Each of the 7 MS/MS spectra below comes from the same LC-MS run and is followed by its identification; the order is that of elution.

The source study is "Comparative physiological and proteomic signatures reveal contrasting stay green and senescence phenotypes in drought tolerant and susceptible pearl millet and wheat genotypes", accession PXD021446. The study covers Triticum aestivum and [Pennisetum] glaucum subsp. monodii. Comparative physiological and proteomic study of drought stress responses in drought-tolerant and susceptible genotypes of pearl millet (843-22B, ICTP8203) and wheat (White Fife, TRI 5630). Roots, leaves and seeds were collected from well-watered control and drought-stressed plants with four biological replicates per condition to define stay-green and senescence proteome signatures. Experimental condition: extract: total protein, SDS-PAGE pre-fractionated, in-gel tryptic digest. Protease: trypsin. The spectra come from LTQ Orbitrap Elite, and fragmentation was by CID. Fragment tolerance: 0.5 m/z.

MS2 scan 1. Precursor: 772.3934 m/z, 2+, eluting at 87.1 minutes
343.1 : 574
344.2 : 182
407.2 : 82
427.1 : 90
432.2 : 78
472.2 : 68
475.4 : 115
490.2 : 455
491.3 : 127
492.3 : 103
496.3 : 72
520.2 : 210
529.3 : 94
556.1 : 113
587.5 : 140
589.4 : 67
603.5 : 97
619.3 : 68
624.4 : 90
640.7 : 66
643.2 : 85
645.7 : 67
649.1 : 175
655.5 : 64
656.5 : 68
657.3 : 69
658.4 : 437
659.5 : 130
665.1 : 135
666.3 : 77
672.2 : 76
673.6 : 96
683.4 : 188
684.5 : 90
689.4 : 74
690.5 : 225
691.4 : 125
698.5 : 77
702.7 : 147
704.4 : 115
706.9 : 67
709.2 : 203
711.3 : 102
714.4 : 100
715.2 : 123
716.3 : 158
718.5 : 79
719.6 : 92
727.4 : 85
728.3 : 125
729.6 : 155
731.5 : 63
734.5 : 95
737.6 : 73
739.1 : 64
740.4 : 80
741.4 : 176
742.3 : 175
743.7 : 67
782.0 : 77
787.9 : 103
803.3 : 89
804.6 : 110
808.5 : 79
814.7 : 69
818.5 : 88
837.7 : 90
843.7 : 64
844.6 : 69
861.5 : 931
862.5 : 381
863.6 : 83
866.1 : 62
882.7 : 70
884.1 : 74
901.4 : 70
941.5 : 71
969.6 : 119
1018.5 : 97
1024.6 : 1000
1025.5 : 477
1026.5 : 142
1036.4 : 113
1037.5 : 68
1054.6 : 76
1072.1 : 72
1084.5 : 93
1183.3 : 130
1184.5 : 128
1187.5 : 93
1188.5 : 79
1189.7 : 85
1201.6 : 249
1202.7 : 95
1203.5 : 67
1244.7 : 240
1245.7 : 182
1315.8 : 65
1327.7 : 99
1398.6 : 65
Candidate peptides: {"LDAGYYGNSIFPVK": "high"}
Mods: none | Chemical formula: C73H106N16O21 | Bond coverage: 10 of 13 | Observed mass: 1542.772 Da | Order not shown by the fragments: L1-D2, P12-K14
Annotated peaks:
- 1024.6: y9
- 861.5: y8
- 343.1: y3
- 1025.5: y9 isotope
- 490.2: y4
- 658.4: y12++
- 862.5: y8 isotope
- 1201.6: b11
- 1244.7: y11
- 690.5: y6
- 520.2: b5
- 683.4: b6
- 1245.7: y11 isotope
- 491.3: y4 isotope
- 691.4: y6 isotope
- 1036.4: b10-H2O
- 804.6: y7
- 603.5: y5
- 1202.7: b11 isotope
- 1187.5: y10
- 684.5: b6 isotope
- 740.4: b7
- 1188.5: y10 isotope
- 1054.6: b10
- 941.5: b9
- 844.6: y8-NH3
- 472.2: y4-H2O
- 1315.8: y12

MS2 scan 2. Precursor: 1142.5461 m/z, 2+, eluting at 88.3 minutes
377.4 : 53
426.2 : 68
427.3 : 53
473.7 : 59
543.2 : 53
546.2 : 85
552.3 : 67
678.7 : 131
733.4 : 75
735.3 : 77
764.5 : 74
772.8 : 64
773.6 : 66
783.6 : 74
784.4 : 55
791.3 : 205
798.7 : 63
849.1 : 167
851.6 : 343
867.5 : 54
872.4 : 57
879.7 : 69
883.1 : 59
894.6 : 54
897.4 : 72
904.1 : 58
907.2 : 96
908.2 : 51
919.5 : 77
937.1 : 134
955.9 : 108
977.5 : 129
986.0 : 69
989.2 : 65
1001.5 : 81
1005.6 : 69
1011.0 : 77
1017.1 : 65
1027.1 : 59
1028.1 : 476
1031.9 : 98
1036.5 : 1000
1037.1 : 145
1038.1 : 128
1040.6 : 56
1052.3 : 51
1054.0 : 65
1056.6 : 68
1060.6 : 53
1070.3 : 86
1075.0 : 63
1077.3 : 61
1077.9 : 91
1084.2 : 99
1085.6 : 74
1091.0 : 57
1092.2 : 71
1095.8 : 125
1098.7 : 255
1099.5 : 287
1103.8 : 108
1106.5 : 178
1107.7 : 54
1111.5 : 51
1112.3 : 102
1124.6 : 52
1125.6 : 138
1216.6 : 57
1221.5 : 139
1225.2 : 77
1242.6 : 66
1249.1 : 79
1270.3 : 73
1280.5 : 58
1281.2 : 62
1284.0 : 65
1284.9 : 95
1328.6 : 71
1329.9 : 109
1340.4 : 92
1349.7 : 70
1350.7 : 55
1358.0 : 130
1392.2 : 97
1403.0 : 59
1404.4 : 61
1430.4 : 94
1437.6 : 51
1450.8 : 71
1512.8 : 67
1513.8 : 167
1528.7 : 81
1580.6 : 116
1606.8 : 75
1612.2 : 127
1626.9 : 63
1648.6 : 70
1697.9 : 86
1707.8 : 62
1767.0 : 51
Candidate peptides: {"LVPYNANYQDESVLWTESR": "high"}
Mods: none | Chemical formula: C102H150N26O34 | Bond coverage: 9 of 18 | Observed mass: 2283.078 Da | Order not shown by the fragments: L1-V2, P3-N5, A6-N7, S12-V13, W15-R19
Annotated peaks:
- 1036.5: y17++
- 791.3: y6
- 1106.5: y9
- 1221.5: y10
- 977.5: y8
- 1697.9: y14
- 1606.8: b14
- 1349.7: y11
- 1512.8: y12
- 872.4: y7-H2O
- 1350.7: y11 isotope
- 1107.7: y9 isotope

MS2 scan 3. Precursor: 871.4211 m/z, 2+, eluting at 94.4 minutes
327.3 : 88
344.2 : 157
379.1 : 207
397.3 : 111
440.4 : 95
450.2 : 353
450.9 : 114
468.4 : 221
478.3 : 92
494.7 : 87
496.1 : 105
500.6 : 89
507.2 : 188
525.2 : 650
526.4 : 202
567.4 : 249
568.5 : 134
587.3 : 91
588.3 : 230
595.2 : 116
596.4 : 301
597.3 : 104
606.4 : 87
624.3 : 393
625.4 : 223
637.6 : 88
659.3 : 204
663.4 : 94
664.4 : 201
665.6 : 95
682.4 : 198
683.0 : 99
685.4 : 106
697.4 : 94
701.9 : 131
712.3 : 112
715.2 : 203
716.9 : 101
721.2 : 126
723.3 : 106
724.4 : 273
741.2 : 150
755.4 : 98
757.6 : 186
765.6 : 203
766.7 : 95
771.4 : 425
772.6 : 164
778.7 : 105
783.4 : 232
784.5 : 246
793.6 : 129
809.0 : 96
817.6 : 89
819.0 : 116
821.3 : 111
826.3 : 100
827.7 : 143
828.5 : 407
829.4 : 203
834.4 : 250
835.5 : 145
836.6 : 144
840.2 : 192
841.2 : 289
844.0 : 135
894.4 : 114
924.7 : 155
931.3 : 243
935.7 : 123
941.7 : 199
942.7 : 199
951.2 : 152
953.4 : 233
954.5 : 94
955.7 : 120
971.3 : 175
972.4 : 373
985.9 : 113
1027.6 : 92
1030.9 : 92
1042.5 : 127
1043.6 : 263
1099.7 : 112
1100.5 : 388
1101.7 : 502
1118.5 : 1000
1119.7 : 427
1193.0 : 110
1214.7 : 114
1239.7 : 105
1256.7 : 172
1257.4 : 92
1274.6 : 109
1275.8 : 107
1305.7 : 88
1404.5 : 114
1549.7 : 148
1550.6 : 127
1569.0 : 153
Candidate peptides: {"(-17.03)-QLATAGVFTSTDAGTYR": "high"}
Mods: cyclisation to pyroglutamate on the N-terminus | Chemical formula: C76H116N20O27 | Bond coverage: 9 of 16 | Observed mass: 1740.828 Da | Order not shown by the fragments: Q1-T4, T9-S10, G14-R17
Annotated peaks:
- 1118.5: y10
- 525.2: b6
- 1119.7: y10 isotope
- 771.4: b8
- 624.3: b7
- 450.2: b5-H2O
- 596.4: a7
- 567.4: y5
- 783.4: y7
- 379.1: b4-H2O
- 526.4: b6 isotope
- 682.4: y6
- 507.2: b6-H2O
- 971.3: y9
- 772.6: b8 isotope
- 1549.7: b16-H2O
- 1042.5: b11-H2O
- 1550.6: b16-H2O isotope
- 397.3: b4
- 1274.6: y12
- 1275.8: y12 isotope
- 496.1: y4
- 478.3: y4-H2O
- 606.4: b7-H2O

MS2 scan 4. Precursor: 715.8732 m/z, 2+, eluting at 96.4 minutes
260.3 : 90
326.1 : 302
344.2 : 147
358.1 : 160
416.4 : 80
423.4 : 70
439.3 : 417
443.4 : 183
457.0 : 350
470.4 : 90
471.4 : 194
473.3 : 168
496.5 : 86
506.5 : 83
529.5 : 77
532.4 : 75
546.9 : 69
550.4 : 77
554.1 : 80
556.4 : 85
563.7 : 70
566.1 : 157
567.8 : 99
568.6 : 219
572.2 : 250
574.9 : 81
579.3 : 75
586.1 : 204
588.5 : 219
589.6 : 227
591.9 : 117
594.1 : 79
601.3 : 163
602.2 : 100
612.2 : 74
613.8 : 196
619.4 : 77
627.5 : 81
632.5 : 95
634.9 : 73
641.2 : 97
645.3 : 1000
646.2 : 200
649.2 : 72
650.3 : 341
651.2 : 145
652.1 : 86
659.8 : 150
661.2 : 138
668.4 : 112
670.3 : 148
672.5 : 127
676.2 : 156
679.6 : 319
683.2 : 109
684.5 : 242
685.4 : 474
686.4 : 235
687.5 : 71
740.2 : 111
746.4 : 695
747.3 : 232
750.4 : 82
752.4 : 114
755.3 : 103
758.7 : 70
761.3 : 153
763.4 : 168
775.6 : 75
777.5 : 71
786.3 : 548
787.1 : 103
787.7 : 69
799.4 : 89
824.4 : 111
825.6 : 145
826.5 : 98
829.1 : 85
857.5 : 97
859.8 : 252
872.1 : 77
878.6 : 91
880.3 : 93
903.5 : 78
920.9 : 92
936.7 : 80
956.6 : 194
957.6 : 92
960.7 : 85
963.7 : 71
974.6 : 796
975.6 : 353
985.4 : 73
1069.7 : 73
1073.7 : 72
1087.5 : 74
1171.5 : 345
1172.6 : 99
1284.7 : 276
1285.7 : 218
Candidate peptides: {"(+42.01)-AETIDLTGDGGVLK": "high"}
Mods: acetylation on the N-terminus | Chemical formula: C61H103N15O24 | Bond coverage: 9 of 13 | Observed mass: 1429.732 Da | Order not shown by the fragments: A1-T3, G8-D9, G11-V12
Annotated peaks:
- 645.3: y7
- 974.6: y10
- 746.4: y8
- 786.3: b7
- 685.4: b6
- 439.3: b4-H2O
- 975.6: y10 isotope
- 457.0: b4
- 1171.5: b12
- 326.1: b3-H2O
- 1284.7: b13
- 572.2: b5
- 686.4: b6 isotope
- 747.3: y8 isotope
- 1285.7: b13 isotope
- 646.2: y7 isotope
- 473.3: y5
- 344.2: b3
- 787.1: b7 isotope
- 1172.6: b12 isotope
- 260.3: y2
- 416.4: y4
- 554.1: b5-H2O
- 1087.5: y11
- 1069.7: y11-H2O

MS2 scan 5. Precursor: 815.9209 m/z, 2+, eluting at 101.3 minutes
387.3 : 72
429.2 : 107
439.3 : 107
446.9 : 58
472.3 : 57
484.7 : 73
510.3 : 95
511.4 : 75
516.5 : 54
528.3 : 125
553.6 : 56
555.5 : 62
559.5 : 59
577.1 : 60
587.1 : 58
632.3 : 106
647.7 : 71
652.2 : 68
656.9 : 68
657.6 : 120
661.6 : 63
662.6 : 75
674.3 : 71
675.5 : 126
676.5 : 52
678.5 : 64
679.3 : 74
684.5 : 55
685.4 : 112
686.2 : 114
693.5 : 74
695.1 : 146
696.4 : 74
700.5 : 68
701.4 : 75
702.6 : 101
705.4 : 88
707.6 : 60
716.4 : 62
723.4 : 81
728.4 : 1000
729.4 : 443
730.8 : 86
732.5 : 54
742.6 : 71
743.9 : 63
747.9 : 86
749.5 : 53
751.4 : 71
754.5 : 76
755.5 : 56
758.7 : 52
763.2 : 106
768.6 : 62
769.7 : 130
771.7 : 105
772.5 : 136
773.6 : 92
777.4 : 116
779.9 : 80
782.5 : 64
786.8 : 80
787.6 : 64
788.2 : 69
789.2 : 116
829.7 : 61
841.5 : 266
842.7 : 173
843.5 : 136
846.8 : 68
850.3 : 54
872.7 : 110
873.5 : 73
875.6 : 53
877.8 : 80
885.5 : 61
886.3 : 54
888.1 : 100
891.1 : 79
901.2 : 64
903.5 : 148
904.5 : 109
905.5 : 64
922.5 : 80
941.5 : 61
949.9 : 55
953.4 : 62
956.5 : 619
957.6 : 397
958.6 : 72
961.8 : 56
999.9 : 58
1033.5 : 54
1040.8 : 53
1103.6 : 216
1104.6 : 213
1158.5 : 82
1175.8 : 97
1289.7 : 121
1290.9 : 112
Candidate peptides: {"ELVDAFDLPDEVIR": "high"}
Mods: none | Chemical formula: C73H115N17O25 | Bond coverage: 8 of 13 | Observed mass: 1629.827 Da | Order not shown by the fragments: E1-L2, D4-A5, P9-D10, V12-R14
Annotated peaks:
- 728.4: y6
- 956.5: y8
- 729.4: y6 isotope
- 957.6: y8 isotope
- 841.5: y7
- 1103.6: y9
- 842.7: y7 isotope
- 903.5: b8
- 695.1: y12++
- 772.5: b7-H2O
- 528.3: b5
- 1289.7: y11
- 1290.9: y11 isotope
- 904.5: b8 isotope
- 439.3: b4-H2O
- 429.2: a4
- 510.3: b5-H2O
- 387.3: y3
- 885.5: b8-H2O
- 516.5: y4

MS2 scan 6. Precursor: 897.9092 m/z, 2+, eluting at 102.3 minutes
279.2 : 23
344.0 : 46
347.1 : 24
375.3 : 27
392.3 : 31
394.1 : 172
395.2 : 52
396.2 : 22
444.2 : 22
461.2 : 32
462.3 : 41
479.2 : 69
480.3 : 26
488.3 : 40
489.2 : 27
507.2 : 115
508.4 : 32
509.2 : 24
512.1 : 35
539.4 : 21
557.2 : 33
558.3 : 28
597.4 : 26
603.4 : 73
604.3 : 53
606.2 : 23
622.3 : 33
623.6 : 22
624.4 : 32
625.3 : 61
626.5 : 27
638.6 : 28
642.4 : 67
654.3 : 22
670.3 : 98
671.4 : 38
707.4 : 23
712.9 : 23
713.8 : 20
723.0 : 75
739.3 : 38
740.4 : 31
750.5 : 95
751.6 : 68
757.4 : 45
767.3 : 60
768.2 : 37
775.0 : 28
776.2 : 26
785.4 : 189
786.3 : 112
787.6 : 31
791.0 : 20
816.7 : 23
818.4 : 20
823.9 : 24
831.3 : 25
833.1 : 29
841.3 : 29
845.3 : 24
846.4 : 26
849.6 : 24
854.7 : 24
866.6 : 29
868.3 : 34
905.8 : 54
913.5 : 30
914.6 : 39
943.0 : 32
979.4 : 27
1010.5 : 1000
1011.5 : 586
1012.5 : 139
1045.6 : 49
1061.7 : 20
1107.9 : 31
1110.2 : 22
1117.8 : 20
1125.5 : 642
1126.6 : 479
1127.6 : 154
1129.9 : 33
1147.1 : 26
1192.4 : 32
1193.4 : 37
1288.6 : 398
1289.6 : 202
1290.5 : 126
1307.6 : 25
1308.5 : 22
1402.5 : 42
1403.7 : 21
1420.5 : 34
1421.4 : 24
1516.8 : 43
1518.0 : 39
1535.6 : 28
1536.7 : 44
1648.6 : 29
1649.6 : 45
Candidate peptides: {"YDDLYDPYFDLDIK": "high"}
Mods: none | Chemical formula: C85H115N15O28 | Bond coverage: 11 of 13 | From protein: Cytochrome b-c1 complex subunit 7 (CFC21_068359, A0A9R1KPK8) | Position in protein: 36-49 | Observed mass: 1793.804 Da | Order not shown by the fragments: Y1-D2, I13-K14
Annotated peaks:
- 1010.5: y8
- 1125.5: y9
- 1011.5: y8 isotope
- 1126.6: y9 isotope
- 1288.6: y10
- 1289.6: y10 isotope
- 785.4: b6
- 394.1: b3
- 507.2: b4
- 786.3: b6 isotope
- 670.3: b5
- 750.5: y6
- 603.4: y5
- 479.2: a4
- 642.4: a5
- 767.3: b6-H2O
- 395.2: b3 isotope
- 1045.6: b8
- 1516.8: y12
- 1402.5: b11-H2O
- 488.3: y4
- 1518.0: y12 isotope
- 671.4: b5 isotope
- 768.2: b6-H2O isotope
- 1420.5: b11
- 508.4: b4 isotope
- 1192.4: b9
- 913.5: y7
- 1535.6: b12
- 375.3: y3
- 1307.6: b10
- 1421.4: b11 isotope
- 279.2: b2
- 1308.5: b10 isotope
- 1403.7: b11-H2O isotope

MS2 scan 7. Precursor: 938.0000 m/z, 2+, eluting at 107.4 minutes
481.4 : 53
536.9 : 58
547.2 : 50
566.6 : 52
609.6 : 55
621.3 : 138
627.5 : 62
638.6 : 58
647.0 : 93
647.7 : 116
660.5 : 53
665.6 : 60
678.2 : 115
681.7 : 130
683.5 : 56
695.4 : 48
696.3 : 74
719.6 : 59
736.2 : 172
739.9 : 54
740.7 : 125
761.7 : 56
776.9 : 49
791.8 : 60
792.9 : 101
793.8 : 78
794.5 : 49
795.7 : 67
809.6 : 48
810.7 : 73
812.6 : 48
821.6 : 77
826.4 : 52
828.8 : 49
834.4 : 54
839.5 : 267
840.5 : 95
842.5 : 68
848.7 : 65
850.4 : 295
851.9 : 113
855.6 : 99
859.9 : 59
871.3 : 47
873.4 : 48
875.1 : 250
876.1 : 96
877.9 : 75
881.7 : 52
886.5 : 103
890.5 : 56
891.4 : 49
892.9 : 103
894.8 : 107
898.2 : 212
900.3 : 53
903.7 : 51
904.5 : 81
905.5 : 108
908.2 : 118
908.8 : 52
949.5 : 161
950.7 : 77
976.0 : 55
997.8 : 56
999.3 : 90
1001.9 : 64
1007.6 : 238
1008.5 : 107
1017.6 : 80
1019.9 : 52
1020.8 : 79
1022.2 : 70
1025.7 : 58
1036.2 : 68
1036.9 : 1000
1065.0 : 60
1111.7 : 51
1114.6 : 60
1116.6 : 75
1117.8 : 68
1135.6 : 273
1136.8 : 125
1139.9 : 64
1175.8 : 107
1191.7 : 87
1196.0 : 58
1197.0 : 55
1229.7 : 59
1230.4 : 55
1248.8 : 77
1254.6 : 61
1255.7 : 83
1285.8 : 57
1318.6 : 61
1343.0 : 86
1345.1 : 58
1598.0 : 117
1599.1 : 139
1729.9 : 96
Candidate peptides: {"GVDEILLVSVNDPFVMK": "high"}
Mods: none | Chemical formula: C85H139N19O26S | Bond coverage: 8 of 16 | Observed mass: 1873.985 Da | Order not shown by the fragments: G1-I5, N11-D12, P13-V15, M16-K17
Annotated peaks:
- 850.4: y7
- 1135.6: y10
- 839.5: b8
- 1007.6: b10-H2O
- 949.5: y8
- 1599.1: b15 isotope
- 621.3: y5
- 681.7: y12++
- 1598.0: b15
- 1008.5: b10-H2O isotope
- 840.5: b8 isotope
- 821.6: b8-H2O
- 1248.8: y11
- 1025.7: b10